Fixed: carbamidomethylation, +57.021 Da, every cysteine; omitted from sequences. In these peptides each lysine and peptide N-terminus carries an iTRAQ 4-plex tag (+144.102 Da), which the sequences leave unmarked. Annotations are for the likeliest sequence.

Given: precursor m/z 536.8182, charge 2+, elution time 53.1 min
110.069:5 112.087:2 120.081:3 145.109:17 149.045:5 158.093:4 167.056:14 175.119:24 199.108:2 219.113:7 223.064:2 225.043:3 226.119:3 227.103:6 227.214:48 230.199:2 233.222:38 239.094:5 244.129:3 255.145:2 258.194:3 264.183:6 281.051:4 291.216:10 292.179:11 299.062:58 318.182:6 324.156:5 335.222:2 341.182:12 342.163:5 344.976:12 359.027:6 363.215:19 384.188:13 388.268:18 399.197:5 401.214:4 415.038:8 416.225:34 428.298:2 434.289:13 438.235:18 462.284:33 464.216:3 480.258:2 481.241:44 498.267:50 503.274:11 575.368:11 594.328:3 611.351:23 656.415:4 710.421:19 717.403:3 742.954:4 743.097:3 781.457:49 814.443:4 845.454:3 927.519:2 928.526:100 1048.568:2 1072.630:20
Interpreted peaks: 498.267: y4, 781.457: y7, 481.241: y4-17, 462.284: b3, 175.119: y1, 611.351: y5, 1072.630: prec, 363.215: b2, 710.421: y6, 145.109: tag ion, 384.188: y3-17, 434.289: a3, 575.368: b4, 292.179: b1, 264.183: a1, 324.156: internal PPE, 401.214: y3, 158.093: y1-17, 594.328: y5-17, 120.081: imm. F, 480.258: y4-18, 335.222: a2, 112.087: imm. R-17
Top candidate: FAVLPPER, high, 99%
Modified residues: only the fixed ones; Elemental formula: C48[13C]3H81N12[15N]O12; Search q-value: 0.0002; Precursor neutral mass: 1071.622 Da

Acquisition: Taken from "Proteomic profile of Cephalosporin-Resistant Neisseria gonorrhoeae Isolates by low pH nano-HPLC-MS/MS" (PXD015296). The specimen is from Neisseria gonorrhoeae. Sample details: material: cells; medium: GC agar; time: 20 h growth; extract: whole-cell lysate, tryptic peptides; itraq channels: reference strain ATCC 49226 (114) and three cephalosporin-resistant clinical isolates (115, 116, 117). For digestion, trypsin was used. Note that the instrument was Q Exactive.